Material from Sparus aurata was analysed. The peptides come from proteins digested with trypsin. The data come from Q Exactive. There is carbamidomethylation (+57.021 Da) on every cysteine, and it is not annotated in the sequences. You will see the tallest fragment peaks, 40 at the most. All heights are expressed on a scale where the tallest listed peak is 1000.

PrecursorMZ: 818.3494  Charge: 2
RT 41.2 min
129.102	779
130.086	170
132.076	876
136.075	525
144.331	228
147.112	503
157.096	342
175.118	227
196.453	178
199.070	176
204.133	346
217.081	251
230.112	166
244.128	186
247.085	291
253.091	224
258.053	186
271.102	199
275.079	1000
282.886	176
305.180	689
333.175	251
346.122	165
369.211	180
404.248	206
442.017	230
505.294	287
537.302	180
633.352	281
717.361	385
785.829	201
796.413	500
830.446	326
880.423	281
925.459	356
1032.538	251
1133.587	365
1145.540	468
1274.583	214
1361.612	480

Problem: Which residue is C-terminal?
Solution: The residue is lysine (K).

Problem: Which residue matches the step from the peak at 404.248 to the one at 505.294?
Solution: Gap of 101.046 observed, consistent with residue mass 101.048 for threonine (T).

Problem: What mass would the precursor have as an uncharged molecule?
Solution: With 1.00728 as the proton mass, (m/z − 1.00728) × 2 = 1634.684 Da.

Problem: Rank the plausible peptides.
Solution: NCSEGYEYQTVTGK
ID confidence: 0.99
Not ruled out: none close

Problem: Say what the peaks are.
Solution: y1-H2O 129.102, y1-NH3 130.086, Y immonium 136.075, y1 147.112, SE-H2O internal 199.070, y2 204.133, SE internal 217.081, QT internal 230.112, a2 247.085, b2-NH3 258.053, b2 275.079, y3 305.180, y4 404.248, y5 505.294, y6 633.352, y7 796.413, y8 925.459, y10 1145.540, y11 1274.583, y12 1361.612

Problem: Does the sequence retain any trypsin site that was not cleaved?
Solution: The peptide contains none.

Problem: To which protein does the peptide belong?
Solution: Uncharacterized protein (A0A671UBK6), residues 843 to 856 (other genes whose proteins hold it: 1).

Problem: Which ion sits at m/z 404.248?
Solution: At m/z 404.248: y4, corresponding to the last 4 residues (VTGK), charge 1+.